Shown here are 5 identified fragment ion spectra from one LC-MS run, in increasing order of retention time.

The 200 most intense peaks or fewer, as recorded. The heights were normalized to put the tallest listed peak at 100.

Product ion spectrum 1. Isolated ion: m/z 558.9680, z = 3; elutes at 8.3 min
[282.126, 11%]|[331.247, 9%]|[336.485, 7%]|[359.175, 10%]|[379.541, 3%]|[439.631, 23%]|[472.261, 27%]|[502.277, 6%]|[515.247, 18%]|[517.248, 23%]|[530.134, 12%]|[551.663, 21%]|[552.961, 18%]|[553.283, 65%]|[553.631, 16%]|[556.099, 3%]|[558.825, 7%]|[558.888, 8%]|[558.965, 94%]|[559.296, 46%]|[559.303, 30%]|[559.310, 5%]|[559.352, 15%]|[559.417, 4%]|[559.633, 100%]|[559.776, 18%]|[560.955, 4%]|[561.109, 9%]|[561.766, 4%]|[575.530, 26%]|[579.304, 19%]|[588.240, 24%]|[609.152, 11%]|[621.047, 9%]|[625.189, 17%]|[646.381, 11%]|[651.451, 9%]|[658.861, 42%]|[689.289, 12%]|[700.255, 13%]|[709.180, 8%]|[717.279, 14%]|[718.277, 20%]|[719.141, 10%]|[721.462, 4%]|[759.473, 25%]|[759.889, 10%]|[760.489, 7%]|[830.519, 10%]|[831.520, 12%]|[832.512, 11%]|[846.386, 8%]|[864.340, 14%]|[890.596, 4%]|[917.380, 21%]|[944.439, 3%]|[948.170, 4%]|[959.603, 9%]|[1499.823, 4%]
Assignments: 558.965 p^3+, 553.283 p-NH3^3+, 559.296 p^3+ isotope, 658.861 y11^2+, 559.303 p^3+ isotope, 759.473 y6, 588.240 b5, 579.304 b10^2+, 552.961 p-H2O^3+, 515.247 b9^2+, 717.279 b6, 700.255 b6-NH3, 646.381 y5, 759.889 y13^2+, 830.519 y7
Call: RSDDNEKALKTRLE [99%]
Elemental formula: C68H119N23O26
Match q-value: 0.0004
Source protein: Adenylate kinase 2, mitochondrial (Ak2, Q9WTP6)

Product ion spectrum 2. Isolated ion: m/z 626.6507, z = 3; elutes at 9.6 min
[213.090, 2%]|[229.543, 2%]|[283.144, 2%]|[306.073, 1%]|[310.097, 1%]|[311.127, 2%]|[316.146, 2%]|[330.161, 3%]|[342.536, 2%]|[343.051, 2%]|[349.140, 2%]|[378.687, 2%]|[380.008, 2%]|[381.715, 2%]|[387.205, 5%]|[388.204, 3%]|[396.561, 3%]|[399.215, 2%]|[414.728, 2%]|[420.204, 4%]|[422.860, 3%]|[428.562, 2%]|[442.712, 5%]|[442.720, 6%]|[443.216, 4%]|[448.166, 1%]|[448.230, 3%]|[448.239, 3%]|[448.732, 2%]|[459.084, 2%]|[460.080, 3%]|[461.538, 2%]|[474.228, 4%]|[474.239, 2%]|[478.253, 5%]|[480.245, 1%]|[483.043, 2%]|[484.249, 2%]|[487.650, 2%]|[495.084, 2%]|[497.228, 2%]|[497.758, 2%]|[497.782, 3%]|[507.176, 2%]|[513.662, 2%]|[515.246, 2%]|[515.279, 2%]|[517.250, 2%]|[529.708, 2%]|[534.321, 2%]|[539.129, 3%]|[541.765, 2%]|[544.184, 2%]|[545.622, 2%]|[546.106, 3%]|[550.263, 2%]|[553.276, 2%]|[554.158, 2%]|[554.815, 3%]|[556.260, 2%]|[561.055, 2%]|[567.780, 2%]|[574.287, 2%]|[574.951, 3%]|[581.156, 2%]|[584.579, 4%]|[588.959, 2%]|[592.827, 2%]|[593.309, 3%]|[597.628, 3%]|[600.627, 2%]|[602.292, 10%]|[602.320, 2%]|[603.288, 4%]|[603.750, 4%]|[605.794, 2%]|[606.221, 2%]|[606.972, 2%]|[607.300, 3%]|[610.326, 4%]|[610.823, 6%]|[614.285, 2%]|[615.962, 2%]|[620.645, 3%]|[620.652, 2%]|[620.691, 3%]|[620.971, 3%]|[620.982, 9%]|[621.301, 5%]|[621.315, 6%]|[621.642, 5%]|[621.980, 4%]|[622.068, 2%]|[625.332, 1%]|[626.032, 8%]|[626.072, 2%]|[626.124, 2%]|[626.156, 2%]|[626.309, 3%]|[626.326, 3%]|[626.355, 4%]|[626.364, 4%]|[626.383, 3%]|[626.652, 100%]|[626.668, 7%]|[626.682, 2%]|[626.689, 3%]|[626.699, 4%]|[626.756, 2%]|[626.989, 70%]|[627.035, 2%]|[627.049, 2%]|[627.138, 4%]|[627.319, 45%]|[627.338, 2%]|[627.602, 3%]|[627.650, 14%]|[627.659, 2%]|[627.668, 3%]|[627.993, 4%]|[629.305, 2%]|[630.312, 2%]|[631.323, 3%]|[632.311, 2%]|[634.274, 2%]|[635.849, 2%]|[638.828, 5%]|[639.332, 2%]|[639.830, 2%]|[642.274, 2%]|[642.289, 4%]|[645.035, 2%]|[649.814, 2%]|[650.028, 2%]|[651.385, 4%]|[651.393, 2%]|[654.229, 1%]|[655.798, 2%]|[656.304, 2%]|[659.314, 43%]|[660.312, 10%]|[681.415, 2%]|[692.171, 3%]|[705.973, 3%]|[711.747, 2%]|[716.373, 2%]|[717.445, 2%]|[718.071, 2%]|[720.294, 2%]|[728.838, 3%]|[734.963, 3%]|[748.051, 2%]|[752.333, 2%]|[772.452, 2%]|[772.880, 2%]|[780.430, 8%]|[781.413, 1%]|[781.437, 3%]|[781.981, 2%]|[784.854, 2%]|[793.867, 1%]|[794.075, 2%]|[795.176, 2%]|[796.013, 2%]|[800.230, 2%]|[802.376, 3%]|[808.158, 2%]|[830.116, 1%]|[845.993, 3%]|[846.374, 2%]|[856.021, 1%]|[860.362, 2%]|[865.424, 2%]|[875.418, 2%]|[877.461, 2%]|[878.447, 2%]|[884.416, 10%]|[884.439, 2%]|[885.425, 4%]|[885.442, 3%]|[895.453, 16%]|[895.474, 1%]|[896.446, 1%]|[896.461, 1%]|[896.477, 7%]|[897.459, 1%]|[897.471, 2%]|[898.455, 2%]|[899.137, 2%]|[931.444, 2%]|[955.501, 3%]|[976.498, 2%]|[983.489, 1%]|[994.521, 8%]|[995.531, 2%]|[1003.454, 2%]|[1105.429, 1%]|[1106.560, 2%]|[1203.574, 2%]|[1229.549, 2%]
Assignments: 626.652 p^3+, 659.314 b6, 895.453 y7, 884.416 b8, 660.312 b6 isotope, 602.292 b5, 994.521 y8, 780.430 y6, 610.823 y10^2+ isotope, 442.712 b8^2+, 638.828 y11^2+, 621.301 p-NH3^3+ isotope, 642.289 b6-NH3, 885.425 b8 isotope, 474.228 b4, 610.326 y10^2+, 443.216 b8^2+ isotope, 651.385 y5, 728.838 b13^2+, 620.971 p-NH3^3+, 802.376 b14^2+, 781.437 y6 isotope, 955.501 a9, 620.645 p-H2O^3+, 330.161 b6^2+, 448.230 y7^2+, 639.830 y11^2+ 2nd isotope, 553.276 y9-NH3^2+, 655.798 b12-H2O^2+, 614.285 b11^2+, 448.732 y7^2+ isotope, 995.531 y8 isotope, 378.687 b7^2+, 381.715 y6-H2O^2+, 639.332 y11^2+ isotope, 976.498 y8-H2O, 497.758 y8^2+, 898.455 y7 3rd isotope, 656.304 b12-H2O^2+ isotope, 793.867 b14-NH3^2+, 983.489 b9, 896.461 y7 isotope, 897.459 y7 2nd isotope
Call: SRTEQGPQVDETQFKK [99%]
Elemental formula: C79H128N24O29
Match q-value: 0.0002
Source protein: Aldehyde dehydrogenase, mitochondrial (Aldh2, P47738)

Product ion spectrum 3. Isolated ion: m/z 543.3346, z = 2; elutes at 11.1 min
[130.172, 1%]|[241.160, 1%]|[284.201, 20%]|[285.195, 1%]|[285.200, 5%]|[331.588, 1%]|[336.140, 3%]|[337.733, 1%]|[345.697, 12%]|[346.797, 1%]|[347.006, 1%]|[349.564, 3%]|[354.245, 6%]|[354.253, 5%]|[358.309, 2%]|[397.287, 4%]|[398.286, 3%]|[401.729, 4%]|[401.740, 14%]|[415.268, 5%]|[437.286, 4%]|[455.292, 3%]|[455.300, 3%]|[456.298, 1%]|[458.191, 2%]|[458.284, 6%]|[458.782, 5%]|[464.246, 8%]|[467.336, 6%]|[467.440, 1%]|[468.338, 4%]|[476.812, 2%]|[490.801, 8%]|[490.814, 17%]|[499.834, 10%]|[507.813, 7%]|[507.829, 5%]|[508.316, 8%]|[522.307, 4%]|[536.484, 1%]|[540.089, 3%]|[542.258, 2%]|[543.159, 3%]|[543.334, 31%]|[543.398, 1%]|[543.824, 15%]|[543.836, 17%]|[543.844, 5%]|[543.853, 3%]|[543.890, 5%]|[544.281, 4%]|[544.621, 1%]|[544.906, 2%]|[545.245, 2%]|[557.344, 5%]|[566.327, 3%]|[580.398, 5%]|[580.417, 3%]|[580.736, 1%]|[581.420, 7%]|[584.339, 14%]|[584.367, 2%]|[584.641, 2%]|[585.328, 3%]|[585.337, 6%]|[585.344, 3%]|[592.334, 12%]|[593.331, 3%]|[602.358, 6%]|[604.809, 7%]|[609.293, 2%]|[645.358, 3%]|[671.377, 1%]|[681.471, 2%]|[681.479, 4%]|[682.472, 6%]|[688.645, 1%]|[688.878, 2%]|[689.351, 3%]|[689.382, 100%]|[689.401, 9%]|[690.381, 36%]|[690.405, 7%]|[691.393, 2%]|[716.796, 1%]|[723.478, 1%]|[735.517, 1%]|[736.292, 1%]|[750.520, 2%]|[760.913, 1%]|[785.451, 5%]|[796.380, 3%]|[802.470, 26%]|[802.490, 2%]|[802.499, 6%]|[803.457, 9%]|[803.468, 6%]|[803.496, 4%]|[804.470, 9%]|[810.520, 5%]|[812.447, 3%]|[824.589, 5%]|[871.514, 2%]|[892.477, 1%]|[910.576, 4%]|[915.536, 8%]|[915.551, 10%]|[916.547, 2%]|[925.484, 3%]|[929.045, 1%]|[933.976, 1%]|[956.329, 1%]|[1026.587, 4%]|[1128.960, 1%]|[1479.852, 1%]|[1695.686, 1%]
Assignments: 689.382 y6, 690.381 y6 isotope, 543.334 p^2+, 802.470 y7, 284.201 b3, 543.836 p^2+ isotope, 490.814 b9^2+, 401.740 y7^2+, 584.339 int(PKKTE), 592.334 y5, 915.551 y8, 464.246 y4, 508.316 y9^2+ isotope, 507.813 y9^2+, 458.284 y8^2+, 467.336 int(LPKK), 354.253 int(PKK), 458.782 y8^2+ isotope, 785.451 y7-NH3, 397.287 b4, 468.338 int(LPKK) isotope, 455.300 int(PKKT), 336.140 y3, 750.520 b7, 916.547 y8 isotope, 671.377 y6-H2O
Call: AVLLPKKTES [99%]
Elemental formula: C49H88N12O15
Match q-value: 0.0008

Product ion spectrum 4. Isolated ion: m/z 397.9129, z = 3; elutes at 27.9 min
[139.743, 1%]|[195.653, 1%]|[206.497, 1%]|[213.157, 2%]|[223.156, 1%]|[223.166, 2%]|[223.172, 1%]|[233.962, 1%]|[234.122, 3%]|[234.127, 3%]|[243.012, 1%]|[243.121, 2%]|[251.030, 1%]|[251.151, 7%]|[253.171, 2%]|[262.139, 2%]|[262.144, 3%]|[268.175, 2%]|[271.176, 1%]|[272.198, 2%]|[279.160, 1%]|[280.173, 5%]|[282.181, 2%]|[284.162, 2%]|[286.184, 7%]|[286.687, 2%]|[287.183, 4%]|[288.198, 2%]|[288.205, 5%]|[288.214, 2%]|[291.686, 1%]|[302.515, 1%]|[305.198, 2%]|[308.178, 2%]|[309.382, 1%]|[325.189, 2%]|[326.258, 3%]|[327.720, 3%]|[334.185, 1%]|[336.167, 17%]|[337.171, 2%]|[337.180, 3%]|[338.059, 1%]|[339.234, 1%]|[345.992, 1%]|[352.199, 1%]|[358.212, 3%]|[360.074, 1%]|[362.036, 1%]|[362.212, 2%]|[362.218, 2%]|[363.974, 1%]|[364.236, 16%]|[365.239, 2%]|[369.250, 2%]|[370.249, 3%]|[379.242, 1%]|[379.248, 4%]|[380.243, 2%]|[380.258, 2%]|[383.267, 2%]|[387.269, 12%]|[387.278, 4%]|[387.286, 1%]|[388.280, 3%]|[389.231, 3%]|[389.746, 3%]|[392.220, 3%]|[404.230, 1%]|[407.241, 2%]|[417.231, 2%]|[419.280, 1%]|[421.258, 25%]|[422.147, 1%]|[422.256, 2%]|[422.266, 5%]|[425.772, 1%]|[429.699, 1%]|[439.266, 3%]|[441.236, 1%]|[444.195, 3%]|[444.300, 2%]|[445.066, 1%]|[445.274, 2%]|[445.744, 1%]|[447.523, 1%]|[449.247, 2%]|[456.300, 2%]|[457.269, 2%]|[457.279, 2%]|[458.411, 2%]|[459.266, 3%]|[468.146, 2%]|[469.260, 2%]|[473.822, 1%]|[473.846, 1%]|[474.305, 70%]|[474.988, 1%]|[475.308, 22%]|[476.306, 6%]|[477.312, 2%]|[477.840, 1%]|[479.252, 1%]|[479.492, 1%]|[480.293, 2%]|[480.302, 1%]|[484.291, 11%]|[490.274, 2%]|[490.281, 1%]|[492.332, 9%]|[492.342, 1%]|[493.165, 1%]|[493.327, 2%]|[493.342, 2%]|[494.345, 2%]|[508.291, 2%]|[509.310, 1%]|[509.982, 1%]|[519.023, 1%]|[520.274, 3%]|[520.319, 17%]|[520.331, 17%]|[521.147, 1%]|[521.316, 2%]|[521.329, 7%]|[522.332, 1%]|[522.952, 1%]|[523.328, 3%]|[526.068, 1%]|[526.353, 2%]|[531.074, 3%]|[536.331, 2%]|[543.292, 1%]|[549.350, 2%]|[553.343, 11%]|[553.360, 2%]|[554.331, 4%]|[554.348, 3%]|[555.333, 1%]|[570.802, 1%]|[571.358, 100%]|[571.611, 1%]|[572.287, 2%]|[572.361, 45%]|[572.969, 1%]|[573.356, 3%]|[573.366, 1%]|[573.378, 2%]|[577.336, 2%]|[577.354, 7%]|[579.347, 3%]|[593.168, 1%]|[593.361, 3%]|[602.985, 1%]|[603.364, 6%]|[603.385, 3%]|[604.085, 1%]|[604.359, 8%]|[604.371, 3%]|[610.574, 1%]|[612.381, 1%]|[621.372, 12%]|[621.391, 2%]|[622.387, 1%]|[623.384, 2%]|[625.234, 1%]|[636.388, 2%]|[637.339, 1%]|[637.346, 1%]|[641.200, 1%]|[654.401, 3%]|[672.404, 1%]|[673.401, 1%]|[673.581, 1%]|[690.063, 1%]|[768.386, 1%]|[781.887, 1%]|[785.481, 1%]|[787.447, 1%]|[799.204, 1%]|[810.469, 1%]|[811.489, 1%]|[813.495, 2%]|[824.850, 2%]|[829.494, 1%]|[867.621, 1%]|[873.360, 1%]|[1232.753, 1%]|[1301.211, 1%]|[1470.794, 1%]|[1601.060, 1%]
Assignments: 571.358 y5, 474.305 y4, 572.361 y5 isotope, 421.258 b4, 475.308 y4 isotope, 520.319 b5, 364.236 b3, 621.372 b6, 387.269 y3, 553.343 y5-H2O, 492.332 a5, 251.151 b2, 286.184 y5^2+, 603.364 b6-H2O, 422.266 b4 isotope, 288.205 y2, 554.331 y5-NH3, 654.401 y6-H2O, 554.348 y5-H2O isotope, 370.249 y3-NH3, 286.687 y5^2+ isotope, 457.279 y4-NH3, 284.162 int(PSV), 407.241 int(HLGV), 365.239 b3 isotope, 456.300 y4-H2O, 223.156 a2, 271.176 y2-NH3, 509.310 b10^2+, 555.333 y5-NH3 isotope, 573.366 y5 2nd isotope, 672.404 y6, 673.401 y6 isotope, 787.447 b8-H2O
Call: LHLGVTPSVLR [99%]
Elemental formula: C54H94N16O14
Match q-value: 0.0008
Source protein: Tripeptidyl-peptidase 1 (Tpp1, O89023)

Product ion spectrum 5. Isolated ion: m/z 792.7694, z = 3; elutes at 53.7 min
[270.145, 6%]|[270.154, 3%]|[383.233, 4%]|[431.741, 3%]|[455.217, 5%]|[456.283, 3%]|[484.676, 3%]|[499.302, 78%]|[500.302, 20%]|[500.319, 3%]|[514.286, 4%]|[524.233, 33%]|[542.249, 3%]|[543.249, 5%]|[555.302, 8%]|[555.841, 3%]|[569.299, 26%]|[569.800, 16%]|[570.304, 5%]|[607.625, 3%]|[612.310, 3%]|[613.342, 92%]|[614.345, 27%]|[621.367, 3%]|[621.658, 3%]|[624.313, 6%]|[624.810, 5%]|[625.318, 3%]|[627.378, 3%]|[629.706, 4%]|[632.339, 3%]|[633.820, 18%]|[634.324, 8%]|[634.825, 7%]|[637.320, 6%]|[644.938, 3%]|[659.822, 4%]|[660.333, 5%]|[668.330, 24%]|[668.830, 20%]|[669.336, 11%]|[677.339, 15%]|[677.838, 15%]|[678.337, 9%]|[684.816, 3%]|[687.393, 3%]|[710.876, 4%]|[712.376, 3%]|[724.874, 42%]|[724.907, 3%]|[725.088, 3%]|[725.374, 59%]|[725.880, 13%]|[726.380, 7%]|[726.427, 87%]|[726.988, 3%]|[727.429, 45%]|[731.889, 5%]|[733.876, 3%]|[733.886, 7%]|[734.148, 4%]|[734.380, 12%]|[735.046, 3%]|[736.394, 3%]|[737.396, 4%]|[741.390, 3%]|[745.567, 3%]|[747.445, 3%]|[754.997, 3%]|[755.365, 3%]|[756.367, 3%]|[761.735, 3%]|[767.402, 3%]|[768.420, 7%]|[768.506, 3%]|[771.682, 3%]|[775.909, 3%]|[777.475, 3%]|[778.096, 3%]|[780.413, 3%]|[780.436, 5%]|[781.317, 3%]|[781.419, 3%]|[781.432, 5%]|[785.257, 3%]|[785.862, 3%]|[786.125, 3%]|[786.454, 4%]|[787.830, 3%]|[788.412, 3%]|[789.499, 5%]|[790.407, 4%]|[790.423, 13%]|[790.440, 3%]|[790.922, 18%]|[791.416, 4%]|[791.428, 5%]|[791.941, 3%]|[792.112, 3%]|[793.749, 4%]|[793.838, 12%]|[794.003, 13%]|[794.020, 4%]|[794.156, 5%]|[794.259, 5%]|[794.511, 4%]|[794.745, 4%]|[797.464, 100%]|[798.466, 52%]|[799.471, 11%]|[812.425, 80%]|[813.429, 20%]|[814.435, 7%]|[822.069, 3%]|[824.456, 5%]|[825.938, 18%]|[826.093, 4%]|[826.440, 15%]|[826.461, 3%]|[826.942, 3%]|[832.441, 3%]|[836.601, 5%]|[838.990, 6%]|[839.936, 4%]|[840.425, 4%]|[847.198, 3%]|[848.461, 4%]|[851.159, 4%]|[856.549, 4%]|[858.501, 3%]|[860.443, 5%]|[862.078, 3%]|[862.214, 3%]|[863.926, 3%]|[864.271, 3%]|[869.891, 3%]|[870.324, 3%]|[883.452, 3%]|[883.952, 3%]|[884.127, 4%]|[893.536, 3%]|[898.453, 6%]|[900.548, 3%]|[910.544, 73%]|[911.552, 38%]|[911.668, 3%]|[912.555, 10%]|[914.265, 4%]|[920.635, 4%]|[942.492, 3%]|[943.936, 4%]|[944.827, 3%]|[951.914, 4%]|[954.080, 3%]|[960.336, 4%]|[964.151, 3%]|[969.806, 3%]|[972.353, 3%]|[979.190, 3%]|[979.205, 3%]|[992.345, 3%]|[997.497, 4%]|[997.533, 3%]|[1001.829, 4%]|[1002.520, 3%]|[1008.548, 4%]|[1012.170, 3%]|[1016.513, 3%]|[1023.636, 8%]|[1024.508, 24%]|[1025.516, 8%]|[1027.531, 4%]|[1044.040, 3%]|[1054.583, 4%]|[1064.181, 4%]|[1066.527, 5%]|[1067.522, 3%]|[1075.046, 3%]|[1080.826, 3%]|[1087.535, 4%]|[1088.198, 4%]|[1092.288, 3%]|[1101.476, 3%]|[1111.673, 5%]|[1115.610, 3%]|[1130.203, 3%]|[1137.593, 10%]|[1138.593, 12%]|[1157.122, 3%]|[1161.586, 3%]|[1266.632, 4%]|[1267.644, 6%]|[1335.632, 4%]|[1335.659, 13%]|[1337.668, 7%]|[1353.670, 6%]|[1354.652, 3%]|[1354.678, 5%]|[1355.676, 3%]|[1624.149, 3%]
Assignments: 797.464 y7, 613.342 y5, 726.427 y6, 812.425 b8, 499.302 y4, 910.544 y8, 725.374 b14-NH3^2+, 798.466 y7 isotope, 727.429 y6 isotope, 724.874 b14-H2O^2+, 911.552 y8 isotope, 614.345 y5 isotope, 569.299 b11^2+, 668.330 b13-H2O^2+, 1024.508 b10, 500.302 y4 isotope, 813.429 b8 isotope, 668.830 b13-H2O^2+ isotope, 790.922 b15^2+ isotope, 633.820 b12^2+, 825.938 b16^2+, 569.800 b11^2+ isotope, 677.838 b13^2+ isotope, 677.339 b13^2+, 826.440 b16^2+ isotope, 725.880 b14-NH3^2+ isotope, 790.423 b15^2+, 1335.659 b13-H2O, 1138.593 b11 isotope, 799.471 y7 2nd isotope, 669.336 b13-H2O^2+ 2nd isotope, 1137.593 b11, 912.555 y8 2nd isotope, 678.337 b13^2+ 2nd isotope, 1025.516 b10 isotope, 1023.636 y9, 634.324 b12^2+ isotope, 733.886 b14^2+, 814.435 b8 2nd isotope, 726.380 b14-NH3^2+ 2nd isotope, 634.825 b12^2+ 2nd isotope, 270.145 b3, 1353.670 b13, 1267.644 b12 isotope, 1354.678 b13 isotope, 791.428 b15^2+ 2nd isotope, 780.436 y7-NH3, 455.217 int(PDIE), 570.304 b11^2+ 2nd isotope, 1266.632 b12, 383.233 b4, 741.390 b7, 555.841 y10^2+, 542.249 int(PDIES), 1355.676 b13 2nd isotope, 1115.610 b21^2+, 826.942 b16^2+ 2nd isotope, 997.533 y18^2+
Call: [Acetyl]-AGVLSRDAPDIESILALNPRVQ [99%]
Elemental formula: C103H174N30O34
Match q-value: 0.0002
Source protein: Dihydropyrimidine dehydrogenase [NADP(+)] (Dpyd, Q8CHR6)

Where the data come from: The specimen is from Mus musculus. Undigested sample; no protease applied. Spectra from timsTOF HT.